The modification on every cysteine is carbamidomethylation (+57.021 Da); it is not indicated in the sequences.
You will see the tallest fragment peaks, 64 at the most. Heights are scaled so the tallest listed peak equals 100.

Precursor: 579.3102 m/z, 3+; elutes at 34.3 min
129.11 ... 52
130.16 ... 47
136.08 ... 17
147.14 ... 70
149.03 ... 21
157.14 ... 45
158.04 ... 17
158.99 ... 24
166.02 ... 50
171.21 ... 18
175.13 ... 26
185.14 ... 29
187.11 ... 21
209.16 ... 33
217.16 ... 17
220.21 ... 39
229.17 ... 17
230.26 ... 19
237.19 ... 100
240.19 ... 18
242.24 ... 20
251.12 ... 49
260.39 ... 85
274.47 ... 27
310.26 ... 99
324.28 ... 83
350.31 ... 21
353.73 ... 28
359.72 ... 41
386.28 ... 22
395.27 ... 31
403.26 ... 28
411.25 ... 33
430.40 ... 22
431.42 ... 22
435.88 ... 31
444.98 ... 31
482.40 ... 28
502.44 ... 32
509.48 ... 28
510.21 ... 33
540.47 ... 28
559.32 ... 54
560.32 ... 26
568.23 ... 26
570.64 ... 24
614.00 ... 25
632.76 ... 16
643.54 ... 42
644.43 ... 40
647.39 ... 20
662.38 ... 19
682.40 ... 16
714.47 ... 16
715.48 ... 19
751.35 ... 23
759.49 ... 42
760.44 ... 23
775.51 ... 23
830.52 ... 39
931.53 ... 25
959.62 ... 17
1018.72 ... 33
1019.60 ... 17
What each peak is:
147.14	y1
260.39	y2
502.44	y4
759.49	y7
830.52	y8
931.53	y9
1018.72	y10
614.00	y12(2+)
237.19	b2
350.31	b3
647.39	b5
324.28	b5(2+)
359.72	b6(2+)
403.26	b7(2+)
568.23	b11(2+)
682.40	b13(2+)
129.11	y1-H2O
242.24	y2-H2O
559.32	b11-H2O(2+)
209.16	a2
510.21	b4 or y10(2+)
760.44	y7 iso1
1019.60	y10 iso1
Candidate peptides:
#1 VHICHASTAGTVELLK	99%
Modifications: only the fixed ones; Chemical formula: C75H126N22O23S; Calculated mass: 1734.9087 Da; Mass error: +0.0 ppm; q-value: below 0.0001; Protein: Dihydroorotase (pyrC, I7GAC5); Species: Mycolicibacterium smegmatis; Order taken from the database: V1-H2, G10-T11

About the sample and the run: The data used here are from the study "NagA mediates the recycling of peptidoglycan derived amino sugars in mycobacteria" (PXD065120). The sample analysed here came from Mycolicibacterium smegmatis. The peptides result from digestion with trypsin. Acquisition instrument: Orbitrap Fusion. Fragment m/z values are accurate only to about 0.5.